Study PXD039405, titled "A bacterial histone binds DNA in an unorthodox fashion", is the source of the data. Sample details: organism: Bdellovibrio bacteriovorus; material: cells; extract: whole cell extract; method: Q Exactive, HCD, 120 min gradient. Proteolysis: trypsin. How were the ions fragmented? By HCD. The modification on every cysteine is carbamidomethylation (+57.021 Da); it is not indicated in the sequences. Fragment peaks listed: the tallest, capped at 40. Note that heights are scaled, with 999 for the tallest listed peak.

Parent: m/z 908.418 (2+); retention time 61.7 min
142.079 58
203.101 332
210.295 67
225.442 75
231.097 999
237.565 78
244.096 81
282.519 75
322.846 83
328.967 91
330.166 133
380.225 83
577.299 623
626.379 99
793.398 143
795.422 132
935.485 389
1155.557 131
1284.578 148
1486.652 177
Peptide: TEVSDEGYTEKPGEFK
Posterior probability: 0.90
Other candidates: none found
Modified residues: none
Calculated mass: 1814.8210 Da
Intensity explained: 70%
Backbone bonds with an ion: 5 of 15
Species: Bdellovibrio bacteriovorus
Measured neutral mass: 1814.821 Da
Ions assigned: {"a2": 203.101, "b2": 231.097, "b3": 330.166, "y5": 577.299, "y8": 935.485, "y10": 1155.557, "y13": 1486.652}